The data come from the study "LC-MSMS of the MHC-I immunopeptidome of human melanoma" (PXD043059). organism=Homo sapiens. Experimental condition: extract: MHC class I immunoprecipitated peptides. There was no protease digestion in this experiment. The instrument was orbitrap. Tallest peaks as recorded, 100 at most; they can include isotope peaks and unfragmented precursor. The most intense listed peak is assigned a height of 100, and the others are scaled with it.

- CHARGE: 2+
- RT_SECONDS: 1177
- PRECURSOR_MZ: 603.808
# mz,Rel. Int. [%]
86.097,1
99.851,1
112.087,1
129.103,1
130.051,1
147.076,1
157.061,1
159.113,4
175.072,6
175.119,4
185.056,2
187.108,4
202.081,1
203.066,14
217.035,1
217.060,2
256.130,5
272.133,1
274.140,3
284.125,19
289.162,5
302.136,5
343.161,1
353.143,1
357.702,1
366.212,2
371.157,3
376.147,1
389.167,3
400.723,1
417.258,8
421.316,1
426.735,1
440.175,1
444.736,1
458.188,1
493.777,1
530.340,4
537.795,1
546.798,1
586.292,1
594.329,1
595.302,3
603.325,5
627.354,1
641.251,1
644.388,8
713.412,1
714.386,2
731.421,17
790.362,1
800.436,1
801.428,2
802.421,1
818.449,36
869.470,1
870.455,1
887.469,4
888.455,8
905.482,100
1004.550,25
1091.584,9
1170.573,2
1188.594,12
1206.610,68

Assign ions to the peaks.
175.119,y1
289.162,y2
417.258,y3
530.340,y4
644.388,y5
731.421,y6
366.212,y6++
818.449,y7
905.482,y8
1004.550,y9
1091.584,y10
203.066,b2
302.136,b3
389.167,b4
790.362,b8
272.133,y2-NH3
627.354,y5-NH3
713.412,y6-H2O
714.386,y6-NH3
357.702,y6-NH3++
800.436,y7-H2O
801.428,y7-NH3
400.723,y7-H2O++
887.469,y8-H2O
888.455,y8-NH3
444.736,y8-NH3++
493.777,y9-H2O++
185.056,b2-H2O
284.125,b3-H2O
371.157,b4-H2O
458.188,b5-H2O
175.072,a2
274.140,a3
1206.610,prec
159.113,int. SV-CO
187.108,int. SV
202.081,int. SN
376.147,int. SSSN
86.097,imm. L/I
112.087,imm. R-NH3

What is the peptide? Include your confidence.
- DSVSSSNIKNR, 0.99

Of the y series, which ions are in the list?
y1, y2, y3, y4, y5, y6, y7, y8, y9 and y10.

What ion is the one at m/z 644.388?
The peak at m/z 644.388 comes from y5, that is, the last 5 residues (NIKNR), charge 1+.

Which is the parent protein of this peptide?
Nuclear cap-binding protein subunit 3 (NCBP3, Q53F19), residues 443 to 453.

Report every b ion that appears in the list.
b2, b3, b4 and b8.